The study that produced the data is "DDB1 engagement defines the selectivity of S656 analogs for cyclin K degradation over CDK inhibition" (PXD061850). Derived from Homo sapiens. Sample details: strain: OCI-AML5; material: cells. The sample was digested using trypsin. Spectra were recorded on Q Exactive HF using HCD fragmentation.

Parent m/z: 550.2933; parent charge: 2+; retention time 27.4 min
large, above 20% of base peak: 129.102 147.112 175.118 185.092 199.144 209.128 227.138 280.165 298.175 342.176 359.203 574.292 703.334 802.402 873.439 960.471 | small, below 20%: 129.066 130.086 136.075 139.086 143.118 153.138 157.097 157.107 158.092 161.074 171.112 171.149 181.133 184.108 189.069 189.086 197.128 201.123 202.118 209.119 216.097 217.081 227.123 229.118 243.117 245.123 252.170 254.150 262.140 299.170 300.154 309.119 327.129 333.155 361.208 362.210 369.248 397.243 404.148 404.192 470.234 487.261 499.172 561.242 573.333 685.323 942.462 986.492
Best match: (+26)-ISAVESQPSR
Conf.: 85%
Calculated mass: 1098.5669 Da
Mass error: +4.6 ppm
Matched intensity: 80%
Bonds covered: 8 of 9
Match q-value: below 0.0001
Residues whose order the peaks leave open: P8-S9
Annotation:
ion	m/z
AV-CO internal	143.118
PS-CO internal	157.097
y1-H2O	157.107
y1-NH3	158.092
AV internal	171.112
y1	175.118
PS internal	185.092
ES-CO internal	189.086
a2	199.144
VE-CO internal	201.123
b2-H2O	209.128
SQ internal	216.097
ES internal	217.081
b2	227.138
VE internal	229.118
y2-NH3	245.123
b3-H2O	280.165
b3	298.175
AVE internal	300.154
y3-NH3	342.176
y3	359.203
a4	369.248
b4	397.243
y4-NH3	470.234
y4	487.261
y5	574.292
y6-H2O	685.323
y6	703.334
y7	802.402
y8	873.439
y9-H2O	942.462
y9	960.471